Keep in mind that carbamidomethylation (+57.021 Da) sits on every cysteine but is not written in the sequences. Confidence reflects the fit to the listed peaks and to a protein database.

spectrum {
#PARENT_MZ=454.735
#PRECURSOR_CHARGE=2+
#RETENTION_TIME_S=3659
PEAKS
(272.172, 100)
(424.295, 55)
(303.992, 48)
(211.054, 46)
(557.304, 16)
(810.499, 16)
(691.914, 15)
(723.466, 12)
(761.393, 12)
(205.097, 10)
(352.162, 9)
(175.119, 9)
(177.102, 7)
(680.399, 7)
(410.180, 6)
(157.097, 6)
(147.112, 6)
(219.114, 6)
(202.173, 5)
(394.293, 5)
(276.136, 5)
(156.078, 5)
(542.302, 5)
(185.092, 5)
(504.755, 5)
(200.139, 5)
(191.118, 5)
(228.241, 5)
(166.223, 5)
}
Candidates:
1. FGFAVDPR	firm
Mods: none
Theoretical neutral mass: 907.4552 Da
Share of listed intensity explained: 38%
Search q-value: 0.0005
Precursor neutral mass: 907.455 Da
Peaks accounted for:
175.12 y(1)
177.10 a(2)
205.10 b(2)
272.17 y(2)
276.14 internal-GFA
352.16 b(3)
557.30 y(5)
761.39 y(7)

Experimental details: Organism of origin: Danio rerio. Conditions of this sample: material: photoreceptor outer segments (retina); genotype: bbs1 knockout; time: adult, 5 months; extract: sucrose gradient enriched outer segments. Proteolysis was carried out with trypsin. These are HCD spectra acquired on Q Exactive HF.